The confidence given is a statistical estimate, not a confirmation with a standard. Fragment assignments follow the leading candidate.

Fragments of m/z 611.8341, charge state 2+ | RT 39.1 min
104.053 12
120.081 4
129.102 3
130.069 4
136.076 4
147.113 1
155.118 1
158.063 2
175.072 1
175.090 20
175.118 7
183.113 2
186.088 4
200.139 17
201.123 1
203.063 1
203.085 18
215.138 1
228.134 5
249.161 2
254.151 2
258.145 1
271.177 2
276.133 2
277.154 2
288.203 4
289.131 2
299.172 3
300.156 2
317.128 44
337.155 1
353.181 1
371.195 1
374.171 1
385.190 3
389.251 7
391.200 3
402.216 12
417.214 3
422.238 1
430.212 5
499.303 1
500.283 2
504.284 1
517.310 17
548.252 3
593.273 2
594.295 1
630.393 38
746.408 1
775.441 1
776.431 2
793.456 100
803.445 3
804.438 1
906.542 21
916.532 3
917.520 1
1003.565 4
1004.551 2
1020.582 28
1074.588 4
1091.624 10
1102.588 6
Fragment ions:
104.05 M immonium
136.08 Y immonium
175.09 a2
175.12 y1
186.09 internal-AN
200.14 internal-NI-28
203.09 b2
215.14 internal-TL
228.13 internal-NI
249.16 internal-IY-28
271.18 y2-17
277.15 internal-IY
288.20 y2
289.13 a3
299.17 internal-ANI
317.13 b3
389.25 y3
391.20 internal-NIY
402.22 a4
430.21 b4
499.30 y4-18
500.28 y4-17
504.28 internal-NIYL
517.31 y4
593.27 b5
630.39 y5
775.44 y6-18
776.43 y6-17
793.46 y6
906.54 y7
1003.57 y8-17
1020.58 y8
1074.59 y9-17
1091.62 y9
Putative peptide: MANIYLQTLR (0.99)
Precursor mass error: -0.3 ppm; Stretches of unproven order: none

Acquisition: Recorded for this sample: run type: standard. Fragmentation mode: HCD. Source: synthetic peptides.